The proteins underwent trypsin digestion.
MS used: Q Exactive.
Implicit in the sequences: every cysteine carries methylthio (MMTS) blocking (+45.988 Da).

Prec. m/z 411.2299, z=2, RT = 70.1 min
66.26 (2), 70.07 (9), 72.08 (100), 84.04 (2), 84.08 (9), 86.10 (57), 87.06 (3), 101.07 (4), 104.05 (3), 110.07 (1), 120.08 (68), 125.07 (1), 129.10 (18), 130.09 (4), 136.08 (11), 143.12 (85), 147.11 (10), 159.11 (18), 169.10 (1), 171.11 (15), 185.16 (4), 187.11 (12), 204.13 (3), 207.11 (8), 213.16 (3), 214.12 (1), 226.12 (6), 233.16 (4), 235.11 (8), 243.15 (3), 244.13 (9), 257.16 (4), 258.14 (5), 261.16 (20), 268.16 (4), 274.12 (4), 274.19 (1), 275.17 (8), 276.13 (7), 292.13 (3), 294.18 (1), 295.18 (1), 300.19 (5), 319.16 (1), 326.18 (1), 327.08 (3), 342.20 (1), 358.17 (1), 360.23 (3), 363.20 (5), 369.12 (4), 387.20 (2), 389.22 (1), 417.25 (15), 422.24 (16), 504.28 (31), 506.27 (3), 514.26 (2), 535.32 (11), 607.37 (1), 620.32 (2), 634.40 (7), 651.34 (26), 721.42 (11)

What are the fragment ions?
147.11 -> y1, 261.16 -> y2, 360.23 -> y3, 417.25 -> y4, 504.28 -> y5, 651.34 -> y6, 326.18 -> y6²⁺, 171.11 -> b2, 129.10 -> y1-H2O, 130.09 -> y1-NH3, 243.15 -> y2-H2O, 244.13 -> y2-NH3, 387.20 -> b4-H2O, 143.12 -> a2, 207.11 -> int FS-CO, 214.12 -> int VN, 235.11 -> int FS, 274.12 -> int FSG-H2O, 292.13 -> int FSG, 358.17 -> int SGVN, 72.08 -> imm. V, 84.08 -> imm. K-NH3, 86.10 -> imm. L/I, 87.06 -> imm. N, 120.08 -> imm. F

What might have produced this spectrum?
GLFSGVNK
How sure: 0.99
Alternatives: none found

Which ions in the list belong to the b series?
b2.

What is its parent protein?
Uncharacterized membrane protein YML131W (YML131W, Q03102), residues 347 to 354.